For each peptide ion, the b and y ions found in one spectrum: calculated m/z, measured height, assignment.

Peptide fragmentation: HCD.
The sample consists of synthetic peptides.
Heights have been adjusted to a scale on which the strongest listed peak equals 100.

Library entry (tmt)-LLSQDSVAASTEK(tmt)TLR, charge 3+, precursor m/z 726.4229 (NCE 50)
[175.119:66] y1
[288.203:8] y2
[343.254:100] b1
[373.758:1] y4²⁺
[389.251:4] y3
[456.338:61] b2
[543.370:35] b3
[671.429:13] b4
[696.406:1] y11²⁺
[746.509:4] y4
[786.456:50] b5
[873.488:19] b6
[972.556:4] b7
[1043.593:3] b8
[1063.631:4] y7
[1134.668:5] y8
[1205.705:7] y9
[1391.806:2] y11

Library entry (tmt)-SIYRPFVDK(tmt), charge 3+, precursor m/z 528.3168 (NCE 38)
[317.202:24] b1
[375.229:70] b4²⁺
[376.276:100] y1
[417.750:14] y5²⁺
[423.755:2] b5²⁺
[430.286:73] b2
[491.303:78] y2
[495.800:3] y6²⁺
[497.290:8] b6²⁺
[546.824:7] b7²⁺
[577.332:12] y7²⁺
[590.371:61] y3
[593.350:32] b3
[604.337:80] b8²⁺
[633.874:14] y8²⁺
[737.440:26] y4
[749.451:4] b4
[834.492:65] y5
[1092.640:2] b7

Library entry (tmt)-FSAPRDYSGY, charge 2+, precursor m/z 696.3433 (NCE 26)
[182.081:18] y1
[239.103:17] y2
[326.135:13] y3
[377.239:37] b1
[394.734:23] b5²⁺
[452.248:100] b6²⁺
[464.271:16] b2
[489.198:3] y4
[533.780:13] b7²⁺
[535.308:42] b3
[577.296:20] b8²⁺
[605.806:33] b9²⁺
[857.379:20] y7
[903.489:3] b6
[928.416:12] y8
[1015.448:42] y9
[1210.605:2] b9

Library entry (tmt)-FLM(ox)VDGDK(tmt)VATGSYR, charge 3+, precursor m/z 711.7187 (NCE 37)
[175.119:29] y1
[338.182:3] y2
[377.239:35] b1
[482.236:10] y4
[490.323:23] b2
[555.827:71] y8²⁺
[583.283:6] y5
[641.851:100] y10²⁺
[654.321:10] y6
[699.365:6] y11²⁺
[748.899:6] y12²⁺
[753.389:6] y7
[775.936:3] b10²⁺
[851.453:6] b5
[878.959:3] y14²⁺
[898.487:3] b13²⁺
[980.018:6] b14²⁺
[1023.502:6] b7

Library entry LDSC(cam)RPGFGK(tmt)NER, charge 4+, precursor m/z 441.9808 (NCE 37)
[175.119:31] y1
[229.118:8] b2
[304.162:2] y2
[378.547:4] y8³⁺
[416.746:6] y5²⁺
[418.204:2] y3
[430.581:2] y9³⁺
[483.924:7] y10³⁺
[490.280:5] y6²⁺
[512.935:81] y11³⁺
[518.790:11] y7²⁺
[530.935:2] b12³⁺
[551.277:82] y12³⁺
[567.317:100] y8²⁺
[1036.574:1] y7

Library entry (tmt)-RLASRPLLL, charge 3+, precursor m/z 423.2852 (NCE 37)
[132.102:100] y1
[193.639:86] b1²⁺
[245.186:43] y2
[250.181:7] b2²⁺
[285.700:21] b3²⁺
[329.216:21] b4²⁺
[385.250:86] y7²⁺
[407.266:29] b5²⁺
[455.793:21] b6²⁺
[512.335:43] b7²⁺
[611.424:7] y5
[657.424:14] b4
[698.456:14] y6
[769.493:43] y7
[882.577:29] y8

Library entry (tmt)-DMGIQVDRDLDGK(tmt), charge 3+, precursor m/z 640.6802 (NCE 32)
[345.197:14] b1
[376.276:5] y1
[433.297:73] y2
[466.772:46] y6²⁺
[476.238:5] b2
[533.259:8] b3
[548.324:16] y3
[572.803:8] b8²⁺
[630.316:24] b9²⁺
[637.849:3] y9²⁺
[646.343:14] b4
[661.408:14] y4
[686.858:3] b10²⁺
[722.901:8] y11²⁺
[744.372:100] b11²⁺
[774.402:14] b5
[776.435:11] y5
[788.422:27] y12²⁺
[873.470:14] b6
[988.497:22] b7

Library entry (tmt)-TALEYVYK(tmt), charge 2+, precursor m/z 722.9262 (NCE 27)
[331.218:39] b1
[376.276:100] y1
[402.255:48] b2
[515.339:35] b3
[539.339:66] y2
[638.407:28] y3
[644.382:73] b4
[801.471:56] y4
[807.445:44] b5
[906.513:54] b6
[930.513:38] y5
[1043.597:26] y6
[1114.635:28] y7